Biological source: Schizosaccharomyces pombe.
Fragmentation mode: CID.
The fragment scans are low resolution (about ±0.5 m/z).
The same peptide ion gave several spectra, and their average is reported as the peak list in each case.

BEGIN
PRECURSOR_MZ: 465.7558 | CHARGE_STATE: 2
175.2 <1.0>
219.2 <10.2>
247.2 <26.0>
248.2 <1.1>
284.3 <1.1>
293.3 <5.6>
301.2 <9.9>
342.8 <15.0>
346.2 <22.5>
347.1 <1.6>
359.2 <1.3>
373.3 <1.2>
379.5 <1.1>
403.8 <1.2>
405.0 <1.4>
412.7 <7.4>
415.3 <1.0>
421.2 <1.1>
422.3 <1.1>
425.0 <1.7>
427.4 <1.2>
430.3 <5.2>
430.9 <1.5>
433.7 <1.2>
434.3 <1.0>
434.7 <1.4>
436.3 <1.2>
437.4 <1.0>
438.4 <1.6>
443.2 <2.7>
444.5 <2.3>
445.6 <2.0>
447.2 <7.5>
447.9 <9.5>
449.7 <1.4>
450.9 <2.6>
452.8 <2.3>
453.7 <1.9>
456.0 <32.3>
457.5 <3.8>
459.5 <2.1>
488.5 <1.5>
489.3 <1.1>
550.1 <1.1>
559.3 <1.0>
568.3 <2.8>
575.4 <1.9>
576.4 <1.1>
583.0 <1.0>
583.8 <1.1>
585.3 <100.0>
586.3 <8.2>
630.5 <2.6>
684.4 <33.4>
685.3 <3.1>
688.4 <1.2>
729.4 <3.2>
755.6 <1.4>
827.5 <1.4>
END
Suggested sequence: FVVPESPR
Confidence: 0.98
Chemical formula: C43H67N11O12; Monoisotopic mass: 929.4971 Da; Intensity explained: 63%; Cleavages seen: 3 of 7; Protein match: Uncharacterized protein C1450.03 (SPCC1450.03, Q9Y7N1); Taxon: Schizosaccharomyces pombe
Fragment annotation:
* 219.2 = a2
* 247.2 = b2
* 293.3 = y5^2+
* 342.8 = y6^2+
* 346.2 = b3
* 443.2 = b4
* 568.3 = y5-NH3
* 585.3 = y5
* 586.3 = y5 13C
* 684.4 = y6
* 685.3 = y6 13C